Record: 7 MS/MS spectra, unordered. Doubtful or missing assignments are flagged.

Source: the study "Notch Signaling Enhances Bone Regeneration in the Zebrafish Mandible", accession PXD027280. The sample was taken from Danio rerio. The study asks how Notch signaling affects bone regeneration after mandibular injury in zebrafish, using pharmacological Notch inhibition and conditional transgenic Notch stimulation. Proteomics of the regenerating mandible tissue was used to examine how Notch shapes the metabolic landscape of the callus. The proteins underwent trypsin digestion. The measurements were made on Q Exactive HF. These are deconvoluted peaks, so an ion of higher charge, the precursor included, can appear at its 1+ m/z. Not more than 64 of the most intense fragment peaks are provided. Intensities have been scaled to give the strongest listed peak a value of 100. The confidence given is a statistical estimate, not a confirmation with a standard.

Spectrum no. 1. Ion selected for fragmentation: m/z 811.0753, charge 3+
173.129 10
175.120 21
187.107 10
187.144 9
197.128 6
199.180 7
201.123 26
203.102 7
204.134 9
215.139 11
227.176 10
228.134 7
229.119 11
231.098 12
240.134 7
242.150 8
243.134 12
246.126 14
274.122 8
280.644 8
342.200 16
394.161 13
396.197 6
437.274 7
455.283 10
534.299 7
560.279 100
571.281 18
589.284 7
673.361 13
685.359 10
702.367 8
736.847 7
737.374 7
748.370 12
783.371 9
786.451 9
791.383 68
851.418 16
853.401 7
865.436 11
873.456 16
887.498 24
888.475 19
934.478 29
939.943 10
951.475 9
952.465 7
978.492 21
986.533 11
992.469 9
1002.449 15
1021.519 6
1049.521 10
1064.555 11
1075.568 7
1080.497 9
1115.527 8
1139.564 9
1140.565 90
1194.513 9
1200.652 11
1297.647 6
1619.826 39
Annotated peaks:
175.120,y1
560.279,y6
280.644,y6++
673.361,y7
786.451,y8
887.498,y9
231.098,b2
394.161,b3
203.102,a2
First choice: TEYLSSYGLDVDSITLIPGSSGR picked at isotope +1
Match confidence: 90%
Other possibilities: none found
Explained intensity: 22%; Order taken from the database: T1-E2, L4-I14, P18-G22

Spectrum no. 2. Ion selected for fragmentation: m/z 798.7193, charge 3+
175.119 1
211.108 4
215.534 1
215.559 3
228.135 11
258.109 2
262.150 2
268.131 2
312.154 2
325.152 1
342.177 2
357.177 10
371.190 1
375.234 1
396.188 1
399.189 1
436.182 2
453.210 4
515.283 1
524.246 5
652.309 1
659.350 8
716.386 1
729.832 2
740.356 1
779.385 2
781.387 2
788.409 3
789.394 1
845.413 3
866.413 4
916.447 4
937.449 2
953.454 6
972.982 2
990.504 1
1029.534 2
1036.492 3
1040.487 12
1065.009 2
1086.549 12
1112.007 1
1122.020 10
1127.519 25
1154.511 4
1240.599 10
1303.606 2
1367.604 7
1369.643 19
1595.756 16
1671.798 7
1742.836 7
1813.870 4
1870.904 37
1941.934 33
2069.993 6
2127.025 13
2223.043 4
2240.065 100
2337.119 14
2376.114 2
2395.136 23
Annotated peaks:
175.119,y1
262.150,y2
659.350,y7
845.413,y9
916.447,y10
1029.534,y11
1086.549,y12
729.832,y16++
1671.798,y18
1742.836,y19
1813.870,y20
1870.904,y21
1941.934,y22
2069.993,y23
2127.025,y24
2240.065,y25
2337.119,y26
268.131,b3
325.152,b4
453.210,b5
524.246,b6
652.309,b8
953.454,b22++
2223.043,y25-NH3
1112.007,y25-NH3++
436.182,b5-NH3
211.108,PP(ox) internal
228.135,GIG internal
258.109,P(ox)GS internal
357.177,DGLA internal
371.190,LAGE internal
396.188,PP(ox)GQ internal
First choice: GPP(ox)GQAGAAGRP(ox)GSDGLAGEP(ox)GIGGSR
Match confidence: 75%
Other possibilities: other (prob. 25%)

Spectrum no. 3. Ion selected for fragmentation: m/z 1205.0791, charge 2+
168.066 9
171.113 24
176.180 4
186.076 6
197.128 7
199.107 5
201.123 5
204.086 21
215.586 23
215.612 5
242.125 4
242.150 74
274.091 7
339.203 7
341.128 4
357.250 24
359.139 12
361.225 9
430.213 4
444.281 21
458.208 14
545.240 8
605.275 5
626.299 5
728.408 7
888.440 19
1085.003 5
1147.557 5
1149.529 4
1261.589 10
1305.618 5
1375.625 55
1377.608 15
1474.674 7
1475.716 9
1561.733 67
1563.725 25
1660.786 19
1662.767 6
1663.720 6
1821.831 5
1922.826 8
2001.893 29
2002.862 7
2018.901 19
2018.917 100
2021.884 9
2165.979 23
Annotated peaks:
357.250,y3
444.281,y4
728.408,y6
888.440,y7
1147.557,y9
1261.589,y10
1375.625,y11
1474.674,y12
1561.733,y13
1660.786,y14
2018.917,y17
2165.979,y18
171.113,b2
242.150,b3
2001.893,y17-NH3
199.107,PT internal
341.128,PTC(cam)-H2O internal
359.139,PTC(cam) internal
458.208,PTC(cam)V internal
545.240,PTC(cam)VS internal
First choice: GIAFPTC(cam)VSVNNC(cam)VC(cam)HFSPIK picked at isotope +2
Match confidence: 50%
Other possibilities: GIAFPTC(cam)VSVNNC(cam)VC(cam)HFSPLK picked at isotope +2 (prob. 50%)
I/L variants: identical fragment masses.

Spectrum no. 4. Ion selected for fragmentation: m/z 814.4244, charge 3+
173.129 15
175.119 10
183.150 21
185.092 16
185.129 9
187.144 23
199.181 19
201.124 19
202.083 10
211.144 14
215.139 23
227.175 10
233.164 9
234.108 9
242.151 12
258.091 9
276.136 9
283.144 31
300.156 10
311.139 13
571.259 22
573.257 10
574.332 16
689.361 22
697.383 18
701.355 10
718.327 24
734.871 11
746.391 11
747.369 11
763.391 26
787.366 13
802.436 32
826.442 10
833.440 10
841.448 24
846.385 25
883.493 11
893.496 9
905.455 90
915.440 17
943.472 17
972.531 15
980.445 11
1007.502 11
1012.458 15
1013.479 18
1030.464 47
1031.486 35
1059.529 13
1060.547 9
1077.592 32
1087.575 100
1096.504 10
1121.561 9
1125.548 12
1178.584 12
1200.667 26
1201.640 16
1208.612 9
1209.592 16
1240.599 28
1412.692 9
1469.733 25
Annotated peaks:
175.119,y1
574.332,y5
689.361,y6
802.436,y7
972.531,y9
1087.575,y10
1200.667,y11
787.366,b6
915.440,b7
1030.464,b8
1240.599,b10
734.871,b12++
697.383,y13-NH3++
1012.458,b8-H2O
First choice: ERDC(cam)LLQDPLLN(deam)GLLDSQALR picked at isotope +1
Match confidence: 90%
Other possibilities: none found
Explained intensity: 30%; Order taken from the database: E1-L6, P9-L10, G13-L14, S17-L20

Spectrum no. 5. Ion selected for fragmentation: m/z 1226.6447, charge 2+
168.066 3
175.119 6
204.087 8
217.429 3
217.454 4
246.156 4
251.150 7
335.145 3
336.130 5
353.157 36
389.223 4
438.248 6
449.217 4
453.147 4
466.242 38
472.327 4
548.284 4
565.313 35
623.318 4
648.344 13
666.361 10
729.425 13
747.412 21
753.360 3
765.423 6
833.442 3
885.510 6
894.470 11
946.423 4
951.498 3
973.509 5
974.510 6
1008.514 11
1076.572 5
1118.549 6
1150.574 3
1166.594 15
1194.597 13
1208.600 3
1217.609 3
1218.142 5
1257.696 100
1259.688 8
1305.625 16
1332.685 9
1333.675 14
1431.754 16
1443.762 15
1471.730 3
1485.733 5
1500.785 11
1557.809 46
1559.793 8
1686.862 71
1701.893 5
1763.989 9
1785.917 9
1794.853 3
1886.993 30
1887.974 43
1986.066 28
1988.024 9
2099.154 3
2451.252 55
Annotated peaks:
175.119,y1
246.156,y2
472.327,y4
729.425,y7
885.510,y9
1257.696,y12
1443.762,y13
1500.785,y14
1557.809,y15
1686.862,y16
1785.917,y17
1886.993,y18
1986.066,y19
2099.154,y20
353.157,b3
466.242,b4
565.313,b5
666.361,b6
765.423,b7
894.470,b8
951.498,b9
1008.514,b10
1194.597,b11
1166.594,y22-H2O++
335.145,b3-H2O
336.130,b3-NH3
449.217,b4-NH3
548.284,b5-NH3
648.344,b6-H2O
747.412,b7-H2O
438.248,a4
1217.609,precursor-NH3++
251.150,HL internal
First choice: TNHLVTVEGGWPQFGVGAEILAR picked at isotope +1
Match confidence: 99%
Other possibilities: none found
Explained intensity: 68%; Order taken from the database: T1-H3, P12-F14, G15-V16, G17-E19

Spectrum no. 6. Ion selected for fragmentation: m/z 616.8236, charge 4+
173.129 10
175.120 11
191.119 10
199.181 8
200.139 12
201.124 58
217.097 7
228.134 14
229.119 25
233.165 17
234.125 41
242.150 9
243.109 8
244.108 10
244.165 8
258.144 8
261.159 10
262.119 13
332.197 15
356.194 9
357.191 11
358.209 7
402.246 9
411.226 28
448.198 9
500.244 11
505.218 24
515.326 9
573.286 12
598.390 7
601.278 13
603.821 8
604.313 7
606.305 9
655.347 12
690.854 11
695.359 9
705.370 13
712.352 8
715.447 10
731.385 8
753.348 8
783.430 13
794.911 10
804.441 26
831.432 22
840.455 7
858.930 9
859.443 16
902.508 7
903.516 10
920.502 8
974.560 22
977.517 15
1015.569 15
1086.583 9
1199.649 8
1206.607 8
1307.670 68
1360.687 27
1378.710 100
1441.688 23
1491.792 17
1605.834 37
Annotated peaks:
500.244,y4
783.430,y7
977.517,y8
1206.607,y10
603.821,y10++
1307.670,y11
1378.710,y12
1491.792,y13
1605.834,y14
262.119,b2
448.198,b3
505.218,b4
731.385,b6
859.443,b7
1086.583,b9
258.144,y2-H2O
1360.687,y12-H2O
794.911,y14-NH3++
858.930,y15-NH3++
244.108,b2-H2O
601.278,b5-NH3
234.125,a2
173.129,LS-CO internal
200.139,NL-CO internal
201.124,LS internal
228.134,NL internal
242.150,IQ internal
243.109,QN internal
356.194,IQN internal
357.191,WGL internal
First choice: NFWGLIQNLATTQH(cam)GLLSHEK
Match confidence: 50%
Other possibilities: NFWGLIQNLATTQHGLLSH(cam)EK (prob. 15%); other (prob. 35%)
The fragments leave the site open.

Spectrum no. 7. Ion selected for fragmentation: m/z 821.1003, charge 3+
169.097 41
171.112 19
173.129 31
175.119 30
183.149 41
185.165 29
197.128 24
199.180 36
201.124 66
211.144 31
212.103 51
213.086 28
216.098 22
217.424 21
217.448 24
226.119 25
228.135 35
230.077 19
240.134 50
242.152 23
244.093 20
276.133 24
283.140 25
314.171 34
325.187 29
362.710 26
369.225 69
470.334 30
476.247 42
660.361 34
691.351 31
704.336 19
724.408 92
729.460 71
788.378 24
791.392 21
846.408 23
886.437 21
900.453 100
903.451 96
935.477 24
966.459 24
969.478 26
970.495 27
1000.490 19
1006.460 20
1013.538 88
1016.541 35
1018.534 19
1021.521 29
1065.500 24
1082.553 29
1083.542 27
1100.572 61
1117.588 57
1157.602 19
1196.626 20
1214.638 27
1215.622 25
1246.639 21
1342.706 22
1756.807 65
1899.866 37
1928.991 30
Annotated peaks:
476.247,y5
660.361,y7
903.451,y9
1016.541,y10
1117.588,y11
1246.639,y12
900.453,b7
1013.538,b8
1100.572,b9
1342.706,b11
886.437,y9-NH3
1082.553,b9-H2O
1083.542,b9-NH3
1196.626,b10-NH3
216.098,SAG internal
314.171,EAL internal
First choice: LC(cam)DRLELISLQ(deam)TLNEALSAGNK picked at isotope +2
Match confidence: 85%
Other possibilities: LC(cam)DRLELISLQTLNEALSAGNK picked at isotope +3 (prob. 5%)
A deamidated peptide is hard to tell from a heavier isotope of the unmodified one.
Explained intensity: 31%; Order taken from the database: L1-L7, N14-E15, A16-L17, S18-K22